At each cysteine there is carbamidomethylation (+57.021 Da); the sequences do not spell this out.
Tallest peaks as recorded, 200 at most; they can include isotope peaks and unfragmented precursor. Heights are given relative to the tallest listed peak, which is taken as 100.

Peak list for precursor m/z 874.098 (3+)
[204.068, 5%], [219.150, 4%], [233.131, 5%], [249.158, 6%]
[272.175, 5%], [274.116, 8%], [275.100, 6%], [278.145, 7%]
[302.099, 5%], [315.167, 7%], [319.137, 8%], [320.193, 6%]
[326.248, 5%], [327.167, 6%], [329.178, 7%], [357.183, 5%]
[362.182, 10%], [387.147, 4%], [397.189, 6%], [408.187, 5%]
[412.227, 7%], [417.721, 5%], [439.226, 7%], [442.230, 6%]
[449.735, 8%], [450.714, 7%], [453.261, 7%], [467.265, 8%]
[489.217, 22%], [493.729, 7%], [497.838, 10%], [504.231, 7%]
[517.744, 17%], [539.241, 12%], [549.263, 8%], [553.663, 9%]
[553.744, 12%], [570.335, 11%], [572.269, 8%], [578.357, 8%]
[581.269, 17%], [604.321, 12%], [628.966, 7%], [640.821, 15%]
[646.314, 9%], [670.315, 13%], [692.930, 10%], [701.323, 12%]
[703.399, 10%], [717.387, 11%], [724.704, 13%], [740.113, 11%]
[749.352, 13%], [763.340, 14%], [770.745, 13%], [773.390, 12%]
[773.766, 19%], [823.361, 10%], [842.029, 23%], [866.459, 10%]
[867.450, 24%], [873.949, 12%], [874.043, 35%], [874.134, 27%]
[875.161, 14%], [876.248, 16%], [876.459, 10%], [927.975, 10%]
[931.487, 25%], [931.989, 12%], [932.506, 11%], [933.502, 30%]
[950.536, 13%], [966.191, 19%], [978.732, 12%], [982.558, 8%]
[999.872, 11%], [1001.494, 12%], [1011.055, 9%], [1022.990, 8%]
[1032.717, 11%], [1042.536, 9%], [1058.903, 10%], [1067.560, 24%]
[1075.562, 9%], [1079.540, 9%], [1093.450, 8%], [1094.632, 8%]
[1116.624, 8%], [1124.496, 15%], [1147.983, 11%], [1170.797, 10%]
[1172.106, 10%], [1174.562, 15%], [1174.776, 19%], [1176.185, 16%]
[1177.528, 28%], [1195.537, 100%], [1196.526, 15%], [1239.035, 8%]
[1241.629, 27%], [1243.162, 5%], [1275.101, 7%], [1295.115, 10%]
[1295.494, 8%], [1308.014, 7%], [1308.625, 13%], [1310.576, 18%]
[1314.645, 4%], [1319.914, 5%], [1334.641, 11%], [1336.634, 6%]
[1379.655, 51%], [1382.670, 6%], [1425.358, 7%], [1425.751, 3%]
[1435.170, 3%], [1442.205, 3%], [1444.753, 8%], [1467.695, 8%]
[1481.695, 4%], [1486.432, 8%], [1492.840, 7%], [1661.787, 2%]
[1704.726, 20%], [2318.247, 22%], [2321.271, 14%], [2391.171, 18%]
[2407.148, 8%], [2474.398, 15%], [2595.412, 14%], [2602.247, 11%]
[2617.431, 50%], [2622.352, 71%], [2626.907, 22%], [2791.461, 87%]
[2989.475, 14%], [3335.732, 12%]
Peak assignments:
mz,ion
417.721,y6++
489.217,b8++
553.744,b9-H2O++
763.340,b13-NH3++
931.487,y7
1124.496,b9
1177.528,b10-H2O
1195.537,b10
1241.629,y9
1308.625,b11
1379.655,b12
1425.751,y11
Best match: TLFHFGNCFALAYFPYFITYK (0.90)
Calculated monoisotopic mass: 2619.2661 Da
Matched intensity: 17%
Bond coverage: 7 of 20
Protein: BOS complex subunit TMEM147 (Tmem147, Q9CQG6)
Protein positions: 2-22
Order not shown by the fragments: T1-C8, Y13-F14, Y16-K21

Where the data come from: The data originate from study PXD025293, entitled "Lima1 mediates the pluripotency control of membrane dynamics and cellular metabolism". Sample origin: Mus musculus. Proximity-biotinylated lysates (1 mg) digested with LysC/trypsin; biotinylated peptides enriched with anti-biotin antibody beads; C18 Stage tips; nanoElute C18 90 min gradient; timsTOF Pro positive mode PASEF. The sample: treatment: proximity-dependent biotinylation of Lima1 interactors; extract: anti-biotin antibody enrichment of biotinylated peptides. The sample was digested using trypsin. Spectrometer: timsTOF Pro. Charge deconvolution was applied to those fragments whose charge was readable.